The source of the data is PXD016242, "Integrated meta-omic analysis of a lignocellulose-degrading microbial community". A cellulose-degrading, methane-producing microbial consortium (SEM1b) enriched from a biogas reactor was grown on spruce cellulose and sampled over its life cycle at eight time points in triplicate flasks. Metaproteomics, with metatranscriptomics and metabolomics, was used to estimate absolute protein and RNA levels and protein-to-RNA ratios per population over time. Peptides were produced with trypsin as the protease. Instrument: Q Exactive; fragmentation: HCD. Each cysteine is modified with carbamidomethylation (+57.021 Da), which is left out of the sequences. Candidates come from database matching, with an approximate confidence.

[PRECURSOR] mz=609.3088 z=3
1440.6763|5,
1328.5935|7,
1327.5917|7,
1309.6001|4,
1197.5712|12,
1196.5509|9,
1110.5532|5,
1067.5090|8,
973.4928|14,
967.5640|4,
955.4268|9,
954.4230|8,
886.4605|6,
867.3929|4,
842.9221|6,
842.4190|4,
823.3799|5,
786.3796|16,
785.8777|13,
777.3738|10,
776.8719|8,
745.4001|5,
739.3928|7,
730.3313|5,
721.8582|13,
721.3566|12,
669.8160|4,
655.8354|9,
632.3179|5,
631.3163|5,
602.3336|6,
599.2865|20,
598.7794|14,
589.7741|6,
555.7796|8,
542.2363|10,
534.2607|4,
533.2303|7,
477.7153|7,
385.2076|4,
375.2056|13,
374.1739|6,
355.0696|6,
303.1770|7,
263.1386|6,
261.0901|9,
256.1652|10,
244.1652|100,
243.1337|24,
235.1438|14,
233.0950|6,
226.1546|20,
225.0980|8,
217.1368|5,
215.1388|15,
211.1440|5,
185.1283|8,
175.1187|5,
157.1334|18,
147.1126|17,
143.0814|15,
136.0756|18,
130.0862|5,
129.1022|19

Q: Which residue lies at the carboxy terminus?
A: Lysine [K].

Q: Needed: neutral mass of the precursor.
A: Multiplying (m/z − 1.00728) by 3 gives a neutral mass of 1824.905 Da.

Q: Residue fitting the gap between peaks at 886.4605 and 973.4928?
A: That is a gap of 87.0323, so it matches serine (S) (residue mass 87.0320).

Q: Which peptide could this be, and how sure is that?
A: {"AAIEMLSHSFHNLMPK": "99%"}

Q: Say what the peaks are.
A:
244.1652  y_2
243.1337  internal-IE
226.1546  y_2-H2O
129.1022  y_1-H2O
157.1334  internal-AI-CO
147.1126  y_1
786.3796  y_13 2+ iso1
143.0814  b_2
215.1388  internal-IE-CO
973.4928  y_8
375.2056  y_3
785.8777  y_13 2+
721.8582  y_12 2+ iso1
721.3566  y_12 2+
1197.5712  y_10
256.1652  b_3
777.3738  y_13-H2O 2+ iso1
261.0901  internal-EM
655.8354  y_11 2+
555.7796  y_9 2+
225.0980  internal-SH
185.1283  internal-AI
776.8719  y_13-H2O 2+
739.3928  y_6
374.1739  internal-IEM
842.9221  y_14 2+ iso1
886.4605  y_7
602.3336  y_5
233.0950  internal-EM-CO
130.0862  y_1-NH3
1110.5532  y_9
385.2076  b_4
842.4190  y_14 2+
669.8160  b_12 2+

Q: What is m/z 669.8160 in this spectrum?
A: m/z: 669.8160 | Ion: b_12 2+ | Description: the first 12 residues (AAIEMLSHSFHN), charge 2+